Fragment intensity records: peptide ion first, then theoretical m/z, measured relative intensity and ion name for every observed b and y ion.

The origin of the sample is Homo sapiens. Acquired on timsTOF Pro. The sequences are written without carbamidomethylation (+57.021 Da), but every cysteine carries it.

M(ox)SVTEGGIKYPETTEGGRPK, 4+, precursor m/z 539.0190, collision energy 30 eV
235.07 31 b2
244.17 17 y2
322.18 47 y6^2+
334.14 51 b3
400.27 34 y3
423.23 26 y8^2+
457.29 19 y4
460.23 44 b9^2+
514.31 100 y5
536.28 48 y10^2+
541.76 41 b10^2+
564.23 32 b5
617.81 61 y11^2+
621.25 28 b6
643.35 44 y6
654.81 35 b12^2+
678.28 35 b7
744.40 41 y7
795.42 58 y15^2+
845.45 36 y8
910.46 20 y17^2+
974.49 8 y9
1071.54 29 y10
1082.52 18 b10

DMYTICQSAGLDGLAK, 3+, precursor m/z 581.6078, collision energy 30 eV
247.07 38 b2
331.23 39 y3
388.26 39 y4
410.14 54 b3
503.28 40 y5
511.19 49 b4
560.28 32 y11^2+
616.37 43 y6
624.27 22 b5
667.34 28 y13^2+
673.39 91 y7
744.43 100 y8
784.30 30 b6
831.46 57 y9
959.52 27 y10
1119.55 28 y11

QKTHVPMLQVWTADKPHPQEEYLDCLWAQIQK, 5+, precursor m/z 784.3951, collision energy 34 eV
358.21 24 b3
387.22 55 y6^2+
388.26 13 y3
443.76 39 y7^2+
516.31 40 y4
523.78 65 y8^2+
532.29 43 b9^2+
581.82 60 b10^2+
587.35 100 y5
594.34 55 b5
637.83 42 y10^2+
674.86 37 b11^2+
725.39 35 b12^2+
773.43 55 y6
818.42 36 b14^2+
822.43 29 b7
886.51 12 y7
912.44 65 y14^2+
935.51 18 b8
1046.55 12 y8
1063.57 30 b9